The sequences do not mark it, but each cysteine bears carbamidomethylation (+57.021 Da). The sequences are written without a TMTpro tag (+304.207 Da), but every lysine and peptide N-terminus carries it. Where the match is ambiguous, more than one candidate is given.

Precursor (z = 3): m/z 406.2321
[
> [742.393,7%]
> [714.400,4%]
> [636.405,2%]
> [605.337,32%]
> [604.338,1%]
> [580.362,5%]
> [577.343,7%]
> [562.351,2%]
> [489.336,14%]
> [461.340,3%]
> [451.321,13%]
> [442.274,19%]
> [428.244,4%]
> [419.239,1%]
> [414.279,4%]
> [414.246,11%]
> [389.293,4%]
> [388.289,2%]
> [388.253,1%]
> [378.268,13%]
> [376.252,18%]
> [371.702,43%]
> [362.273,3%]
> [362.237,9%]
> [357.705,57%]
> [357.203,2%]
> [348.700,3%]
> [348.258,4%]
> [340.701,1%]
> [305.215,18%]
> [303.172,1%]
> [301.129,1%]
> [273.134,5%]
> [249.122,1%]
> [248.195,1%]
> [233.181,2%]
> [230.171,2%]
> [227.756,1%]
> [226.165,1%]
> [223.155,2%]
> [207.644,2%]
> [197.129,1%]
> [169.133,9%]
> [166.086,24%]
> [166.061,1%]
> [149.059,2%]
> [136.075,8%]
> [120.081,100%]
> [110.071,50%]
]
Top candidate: HYHIPVF
Est. probability: 90%
Also possible: n/a
Formula: C54[13C]7H86N12[15N]2O12; Calculated mass: 1215.6725 Da; Precursor error: +1.6 ppm; Explained intensity: 65%; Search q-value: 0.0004; Neutral mass: 1215.674 Da; Residues the ladder does not order: P5-V6
Interpreted peaks:
m/z 166.086: y1
m/z 442.274: b1
m/z 605.337: b2
m/z 303.172: b2 2+
m/z 742.393: b3
m/z 371.702: b3 2+
m/z 428.244: b4 2+
m/z 419.239: b4-H2O 2+
m/z 414.279: a1
m/z 577.343: a2
m/z 714.400: a3
m/z 169.133: int. PV-CO
m/z 197.129: int. PV
m/z 273.134: int. YH-CO
m/z 301.129: int. YH
m/z 110.071: imm. H
m/z 120.081: imm. F
m/z 136.075: imm. Y
m/z 305.215: intact tag

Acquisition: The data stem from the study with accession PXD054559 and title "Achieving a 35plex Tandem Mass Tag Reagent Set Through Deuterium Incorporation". Organism(s): Homo sapiens. Experimental condition: material: cells. The protein sample was treated with trypsin for digestion. The method of fragmentation was HCD.